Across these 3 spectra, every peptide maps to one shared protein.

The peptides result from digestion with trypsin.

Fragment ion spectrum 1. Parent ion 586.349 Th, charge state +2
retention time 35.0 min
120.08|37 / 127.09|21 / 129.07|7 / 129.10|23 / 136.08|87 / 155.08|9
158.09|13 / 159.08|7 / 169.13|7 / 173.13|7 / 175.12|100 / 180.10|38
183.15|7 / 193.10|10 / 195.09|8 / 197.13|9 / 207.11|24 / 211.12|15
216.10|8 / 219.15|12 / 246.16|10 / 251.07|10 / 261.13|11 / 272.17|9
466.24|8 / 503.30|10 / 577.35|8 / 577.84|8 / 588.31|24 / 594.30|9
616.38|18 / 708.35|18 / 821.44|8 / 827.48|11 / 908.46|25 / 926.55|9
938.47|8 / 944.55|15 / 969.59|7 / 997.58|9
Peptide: ARTNIISAVAR [high]
Labelled peaks: y1 (175.12), y2 (246.16), y5 (503.30), y6 (616.38), y9 (944.55), b8 (827.48), b9 (926.55), b10 (997.58), y1-NH3 (158.09), b2-NH3 (211.12), a10 (969.59), prec-H2O²⁺ (577.35), prec-NH3²⁺ (577.84)

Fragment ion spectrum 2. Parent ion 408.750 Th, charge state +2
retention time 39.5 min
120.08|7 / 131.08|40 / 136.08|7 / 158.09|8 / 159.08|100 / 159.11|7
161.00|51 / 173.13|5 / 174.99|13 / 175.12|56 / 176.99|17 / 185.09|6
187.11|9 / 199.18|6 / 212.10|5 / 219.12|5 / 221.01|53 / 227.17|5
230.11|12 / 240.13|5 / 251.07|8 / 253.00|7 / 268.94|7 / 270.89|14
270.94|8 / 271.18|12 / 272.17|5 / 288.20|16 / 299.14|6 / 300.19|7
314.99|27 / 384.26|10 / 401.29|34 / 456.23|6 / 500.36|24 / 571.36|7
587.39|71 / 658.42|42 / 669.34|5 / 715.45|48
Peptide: TGASVLLR [high]
Labelled peaks: y1 (175.12), y2 (288.20), y3 (401.29), y4 (500.36), y5 (587.39), y6 (658.42), y7 (715.45), b2 (159.08), b3 (230.11), y1-NH3 (158.09), y2-NH3 (271.18), y3-NH3 (384.26), b3-H2O (212.10), b4-H2O (299.14), a2 (131.08), SV-CO internal (159.11), SV internal (187.11), LL-CO internal (199.18), LL internal (227.17), SVL internal (300.19)

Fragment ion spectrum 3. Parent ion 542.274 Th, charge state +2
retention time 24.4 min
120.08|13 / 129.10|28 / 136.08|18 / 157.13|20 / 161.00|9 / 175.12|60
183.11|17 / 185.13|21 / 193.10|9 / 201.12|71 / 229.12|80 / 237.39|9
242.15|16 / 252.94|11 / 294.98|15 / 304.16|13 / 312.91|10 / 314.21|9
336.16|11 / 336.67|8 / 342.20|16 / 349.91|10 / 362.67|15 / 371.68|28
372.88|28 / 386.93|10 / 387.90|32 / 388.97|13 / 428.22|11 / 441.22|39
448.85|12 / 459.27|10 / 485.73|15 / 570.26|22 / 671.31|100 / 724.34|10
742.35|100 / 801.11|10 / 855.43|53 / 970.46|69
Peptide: IDLATEHER [high]
Labelled peaks: y1 (175.12), y2 (304.16), y3 (441.22), y4 (570.26), y5 (671.31), y5²⁺ (336.16), y6 (742.35), y6²⁺ (371.68), y7 (855.43), y7²⁺ (428.22), y8 (970.46), y8²⁺ (485.73), b2 (229.12), b3 (342.20), y6-H2O (724.34), y6-H2O²⁺ (362.67), a2 (201.12), a3 (314.21), LA-CO internal (157.13), LA internal (185.13)

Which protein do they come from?
asparagine--tRNA ligase (PTSG_08758, F2UKL7, Salpingoeca rosetta).

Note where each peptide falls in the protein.
TGASVLLR (131-138), ARTNIISAVAR (189-199), IDLATEHER (477-485).

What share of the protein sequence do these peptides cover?
covered=28; length=608 residues; coverage=5%